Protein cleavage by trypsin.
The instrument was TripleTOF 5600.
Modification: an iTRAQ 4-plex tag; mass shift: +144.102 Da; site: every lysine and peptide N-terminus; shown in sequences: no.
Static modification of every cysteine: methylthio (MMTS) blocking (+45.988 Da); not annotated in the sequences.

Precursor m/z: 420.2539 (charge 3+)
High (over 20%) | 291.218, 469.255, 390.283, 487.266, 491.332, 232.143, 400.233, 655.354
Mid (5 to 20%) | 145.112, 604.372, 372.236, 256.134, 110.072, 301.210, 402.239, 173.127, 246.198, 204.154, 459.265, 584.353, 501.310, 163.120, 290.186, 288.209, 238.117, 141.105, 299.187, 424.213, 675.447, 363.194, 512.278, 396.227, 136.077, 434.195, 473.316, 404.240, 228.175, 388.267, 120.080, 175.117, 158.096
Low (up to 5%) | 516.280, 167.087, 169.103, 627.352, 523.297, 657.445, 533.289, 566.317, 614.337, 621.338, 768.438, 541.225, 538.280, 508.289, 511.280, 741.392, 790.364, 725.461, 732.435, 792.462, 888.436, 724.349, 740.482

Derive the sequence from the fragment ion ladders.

Precursor record: m/z 420.2539 | charge 3+ | neutral mass 1257.740 Da.

y series | from C-terminus | start H2O + H+ (19.018):
y1 291.218: +272.200 = K(+144.10)
y2 390.283: +99.065 = V
y3 491.332: +101.049 = T
y5 675.447: +184.115 = a gap that may be A + L/I (this step gives no order)
What remains between the final y ion and the whole peptide (MH+)? 583.30 = a gap, not read here

b series | from N-terminus | start H+ (1.007):
b1 232.143: +231.136 = S with the terminal +144.10
b3 400.233: +168.090 = a gap that may be A + P (this step gives no order)
b4 487.266: +87.033 = S
b6 655.354: +168.088 = a gap that may be A + P (this step gives no order)
b7 768.438: +113.084 = L/I
End of the b ladder to MH+ - H2O: 472.30 = a gap, not read here

b 487.266 plus y 675.447 differs from the neutral mass plus two protons by 97.04 = P
b 655.354 plus y 675.447 differs from the neutral mass plus two protons by 71.05 = A

That gives S<gap 168.090>SPALTVK; these steps do not settle the rest. L is written for L/I.

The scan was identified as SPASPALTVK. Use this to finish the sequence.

Gap 168.090 -> PA (168.090)
Whole peptide: calculated 1257.754 Da, measured 1257.740.

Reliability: 0.99
Labelled peaks:
291.218: y1
469.255: b4-H2O
390.283: y2
487.266: b4
491.332: y3
232.143: b1
400.233: b3
655.354: b6
372.236: a3
675.447: y5
473.316: y3-H2O
657.445: y5-H2O
566.317: b5-H2O
768.438: b7